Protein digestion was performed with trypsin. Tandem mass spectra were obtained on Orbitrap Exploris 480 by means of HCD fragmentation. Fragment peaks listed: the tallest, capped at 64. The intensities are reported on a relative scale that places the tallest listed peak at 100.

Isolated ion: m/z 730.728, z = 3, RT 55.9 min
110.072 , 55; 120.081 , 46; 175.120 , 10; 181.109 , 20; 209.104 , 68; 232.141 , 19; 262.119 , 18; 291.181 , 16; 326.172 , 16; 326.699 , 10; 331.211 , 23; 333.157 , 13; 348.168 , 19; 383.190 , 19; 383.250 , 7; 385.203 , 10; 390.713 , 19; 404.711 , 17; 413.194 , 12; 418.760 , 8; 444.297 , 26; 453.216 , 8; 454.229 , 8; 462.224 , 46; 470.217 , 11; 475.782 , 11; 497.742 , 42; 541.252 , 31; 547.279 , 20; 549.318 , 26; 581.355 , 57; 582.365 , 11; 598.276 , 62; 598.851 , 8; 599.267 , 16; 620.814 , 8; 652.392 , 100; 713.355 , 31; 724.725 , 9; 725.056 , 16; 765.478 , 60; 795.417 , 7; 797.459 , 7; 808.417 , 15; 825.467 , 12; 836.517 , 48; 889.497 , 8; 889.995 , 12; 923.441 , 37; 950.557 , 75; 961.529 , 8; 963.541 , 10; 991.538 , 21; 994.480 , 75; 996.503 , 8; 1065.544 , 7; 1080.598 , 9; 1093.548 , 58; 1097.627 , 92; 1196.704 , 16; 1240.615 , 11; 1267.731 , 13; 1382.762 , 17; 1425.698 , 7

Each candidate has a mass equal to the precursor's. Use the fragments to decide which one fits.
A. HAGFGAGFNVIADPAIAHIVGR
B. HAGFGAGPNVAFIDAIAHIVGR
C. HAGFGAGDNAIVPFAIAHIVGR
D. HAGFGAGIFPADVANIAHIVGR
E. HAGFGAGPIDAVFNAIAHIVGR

E, peptide HAGFGAGPIDAVFNAIAHIVGR.

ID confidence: 99%
Ions assigned:
110.072  immonium H
120.081  immonium F
175.120  y1
181.109  a2
209.104  b2
232.141  y2
262.119  int. FN
291.181  y5++
326.172  int. PID
326.699  y6++
331.211  y3
333.157  int. FNA
348.168  b8++
385.203  a4
404.711  b9++
413.194  b4
418.760  y8++
444.297  y4
453.216  b10-H2O++
462.224  b10++
470.217  b5
475.782  y9++
497.742  b11++
541.252  b6
547.279  b12++
549.318  y10++
581.355  y5
598.276  b7
598.851  y11++
620.814  b13++
652.392  y6
713.355  b15++
724.725  prec-H2O+++
725.056  prec-NH3+++
765.478  y7
808.417  b9
825.467  y16++
836.517  y8
889.497  y18++
889.995  y18++ isotope
923.441  b10
950.557  y9
991.538  y20++
994.480  b11
1080.598  y10-NH3
1093.548  b12
1097.627  y10
1196.704  y11
1240.615  b13
1267.731  y12
1382.762  y13
1425.698  b15